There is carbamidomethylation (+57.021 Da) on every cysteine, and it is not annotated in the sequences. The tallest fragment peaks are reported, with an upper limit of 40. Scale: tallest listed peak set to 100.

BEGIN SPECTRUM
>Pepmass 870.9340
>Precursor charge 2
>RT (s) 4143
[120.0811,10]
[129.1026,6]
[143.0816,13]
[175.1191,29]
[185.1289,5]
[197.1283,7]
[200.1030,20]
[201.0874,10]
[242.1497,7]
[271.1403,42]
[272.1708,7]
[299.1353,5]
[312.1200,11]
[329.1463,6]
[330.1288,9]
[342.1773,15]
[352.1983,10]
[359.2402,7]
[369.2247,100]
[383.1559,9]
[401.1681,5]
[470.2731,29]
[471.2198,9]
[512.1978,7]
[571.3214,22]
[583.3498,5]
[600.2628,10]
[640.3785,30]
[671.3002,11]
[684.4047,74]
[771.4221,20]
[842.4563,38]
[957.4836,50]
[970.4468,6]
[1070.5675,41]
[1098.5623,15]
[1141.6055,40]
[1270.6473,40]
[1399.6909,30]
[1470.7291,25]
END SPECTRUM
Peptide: AAQAEEALDAMGLTPPR (prob. 0.99)
Modified residues: none
Chemical formula: C73H121N21O26S
Theoretical neutral mass: 1739.8512 Da
Share of listed intensity explained: 79%
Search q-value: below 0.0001
Protein: non-specific serine/threonine protein kinase (MXAN_4841, Q1D2X1)
Taxon: Myxococcus xanthus
Precursor neutral mass: 1739.853 Da
Ions assigned: 175.12: y1, 272.17: y2, 369.22: y3, 470.27: y4, 640.38: y6, 771.42: y7, 842.46: y8, 957.48: y9, 1070.57: y10, 1141.61: y11, 1270.65: y12, 1399.69: y13, 1470.73: y14, 143.08: b2, 271.14: b3, 342.18: b4, 471.22: b5, 600.26: b6, 671.30: b7, 970.45: b10, 352.20: y3-NH3, 185.13: int(AL), 200.10: int(AQ), 201.09: int(AE), 312.12: int(AEE-H2O), 329.15: int(QAE), 330.13: int(AEE), 401.17: int(AEEA)

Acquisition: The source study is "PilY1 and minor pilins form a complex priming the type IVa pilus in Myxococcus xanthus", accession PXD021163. The sample originates from Myxococcus xanthus DK 1622. Sample details: strain: DK1622 derivative. Proteins were cut into peptides with trypsin. Note that the instrument was Q Exactive.